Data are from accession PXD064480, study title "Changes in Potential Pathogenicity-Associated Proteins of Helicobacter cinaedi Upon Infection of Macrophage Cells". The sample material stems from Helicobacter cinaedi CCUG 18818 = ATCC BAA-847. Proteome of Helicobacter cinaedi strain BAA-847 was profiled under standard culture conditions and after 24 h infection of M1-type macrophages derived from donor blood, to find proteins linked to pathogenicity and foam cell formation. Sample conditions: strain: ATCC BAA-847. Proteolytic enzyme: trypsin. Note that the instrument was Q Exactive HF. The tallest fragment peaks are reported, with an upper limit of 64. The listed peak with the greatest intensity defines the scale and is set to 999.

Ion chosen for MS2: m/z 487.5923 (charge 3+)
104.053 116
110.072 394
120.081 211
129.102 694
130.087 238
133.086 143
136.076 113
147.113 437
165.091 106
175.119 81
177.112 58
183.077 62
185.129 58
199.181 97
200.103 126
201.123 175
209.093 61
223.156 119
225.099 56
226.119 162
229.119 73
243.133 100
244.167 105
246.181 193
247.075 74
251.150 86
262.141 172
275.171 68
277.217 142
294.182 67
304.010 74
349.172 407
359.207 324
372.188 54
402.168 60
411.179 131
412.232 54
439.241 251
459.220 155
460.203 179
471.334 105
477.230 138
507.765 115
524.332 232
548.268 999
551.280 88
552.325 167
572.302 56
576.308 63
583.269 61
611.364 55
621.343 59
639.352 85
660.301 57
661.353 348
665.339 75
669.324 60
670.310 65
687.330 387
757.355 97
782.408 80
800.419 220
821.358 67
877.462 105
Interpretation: NKESLDLIAQSDK (confidence 99%)
PTMs: none
Mass error: +2.2 ppm
Matched intensity: 53%
Bond coverage: 10 of 12
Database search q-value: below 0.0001
From protein: 5-methyltetrahydropteroyltriglutamate--homocysteine S-methyltransferase (metE, A0AAI8QHW5)
Position in protein: 266-278
Protein's organism: Helicobacter cinaedi
Neutral mass: 1459.755 Da
Residues the ladder does not order: N1-E3
Labelled peaks: 147.113 y1, 262.141 y2, 349.172 y3, 477.230 y4, 548.268 y5, 661.353 y6, 372.188 b3, 459.220 b4, 572.302 b5, 687.330 b6, 800.419 b7, 129.102 y1-18, 130.087 y1-17, 460.203 y4-17, 226.119 b2-17, 669.324 b6-18, 670.310 b6-17, 782.408 b7-18, 185.129 int. IA, 200.103 int. AQ, 201.123 int. SL, 229.119 int. LD